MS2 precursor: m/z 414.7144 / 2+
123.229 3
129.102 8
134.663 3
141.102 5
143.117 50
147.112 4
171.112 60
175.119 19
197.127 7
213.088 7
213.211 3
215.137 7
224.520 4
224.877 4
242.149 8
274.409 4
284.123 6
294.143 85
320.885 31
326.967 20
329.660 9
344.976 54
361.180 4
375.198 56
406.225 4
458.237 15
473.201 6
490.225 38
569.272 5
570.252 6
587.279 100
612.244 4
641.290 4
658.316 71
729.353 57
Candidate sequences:
  LGAEPEGR | almost certain
Elemental formula: C34H57N11O13 | Calculated mass: 827.4137 Da | Precursor mass error: +0.6 ppm | Explained intensity: 57% | Source protein: Uncharacterized protein T26N6.16 (T26N6.16, Q9XED1) | Protein's organism: Arabidopsis thaliana | Measured neutral mass: 827.414 Da | Residues whose order the peaks leave open: L1-G2, E6-G7
Fragment assignments: y1 175.119, y3 361.180, y4 458.237, y5 587.279, y5++ 294.143, y6 658.316, y6++ 329.660, b2 171.112, b3 242.149, y5-H2O 569.272, y5-NH3 570.252, y6-NH3 641.290, a2 143.117, int(PEG) 284.123

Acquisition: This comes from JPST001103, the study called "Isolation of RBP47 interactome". The origin of the sample is Arabidopsis thaliana. The study asks whether the stress granule protein TSN acts as a scaffold for stress granule composition in Arabidopsis. GFP-RBP47 protein complexes were immunoprecipitated from leaves of wild-type and tsn1 tsn2 double knockout plants under normal (23°C) or heat stress (39°C, 60 min) conditions. Free-GFP plants were the control, with two biological replicates. Leaf extracts immunoprecipitated with anti-GFP magnetic beads (µMACS), on-bead trypsin digestion, stage-tip desalting; nanoLC C18 (Waters BEH, 25 cm) on Orbitrap Eclipse, DDA HCD, label-free iBAQ quantification in MaxQuant. The sample: material: leaf; extract: anti-GFP immunoprecipitate, on-bead tryptic digest. The proteins had been digested by trypsin.